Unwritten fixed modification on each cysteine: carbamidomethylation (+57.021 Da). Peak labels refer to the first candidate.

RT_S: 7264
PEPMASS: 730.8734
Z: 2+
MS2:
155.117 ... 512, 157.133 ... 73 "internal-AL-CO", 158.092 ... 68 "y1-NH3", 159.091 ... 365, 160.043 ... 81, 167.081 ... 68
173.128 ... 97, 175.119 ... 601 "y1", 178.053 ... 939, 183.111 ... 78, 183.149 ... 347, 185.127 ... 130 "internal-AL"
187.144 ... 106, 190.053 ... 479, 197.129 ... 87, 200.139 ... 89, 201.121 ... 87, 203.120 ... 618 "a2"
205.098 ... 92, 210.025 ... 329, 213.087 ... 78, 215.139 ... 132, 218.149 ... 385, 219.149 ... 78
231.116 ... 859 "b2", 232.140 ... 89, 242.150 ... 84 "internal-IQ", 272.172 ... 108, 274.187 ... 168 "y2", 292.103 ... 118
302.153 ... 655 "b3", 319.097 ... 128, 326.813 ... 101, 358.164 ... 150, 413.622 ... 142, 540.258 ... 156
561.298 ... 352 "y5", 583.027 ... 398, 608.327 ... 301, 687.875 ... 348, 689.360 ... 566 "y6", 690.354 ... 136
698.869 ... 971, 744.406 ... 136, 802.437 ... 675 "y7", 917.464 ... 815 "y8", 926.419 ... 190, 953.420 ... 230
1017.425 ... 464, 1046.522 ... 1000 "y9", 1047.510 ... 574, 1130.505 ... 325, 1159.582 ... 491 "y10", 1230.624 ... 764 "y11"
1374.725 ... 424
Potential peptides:
* VMALEDIQTGEVR - very high, 99%
PTMs: none | Chemical formula: C61H105N17O22S | Calculated monoisotopic mass: 1459.7341 Da | Precursor mass error: -1.3 ppm | Explained intensity: 44% | Source protein: Tyrosine-protein phosphatase non-receptor type 13 (Ptpn13, Q64512) | Position in protein: 2321-2333 | Species: Mus musculus | Order not fixed by the main ion series: V1-M2, T9-E11

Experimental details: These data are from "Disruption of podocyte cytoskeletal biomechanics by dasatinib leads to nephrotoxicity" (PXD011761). Sample: Mus musculus. Lysates were immunoprecipitated with anti-phosphotyrosine beads, run on SDS-PAGE and digested in-gel with trypsin. Peptides were separated on a nanoLC C18 column (205 min gradient) and analysed on a Q Exactive in positive mode with data-dependent MS/MS. The sample: strain: conditionally immortalized mouse podocyte line; material: differentiated podocytes (cultured cells); treatment: dasatinib; dose: 2 µM; time: 1 h treatment; extract: phosphotyrosine immunoprecipitation, in-gel trypsin digest. Peptides were produced with trypsin as the protease. The measurements were made on Q Exactive.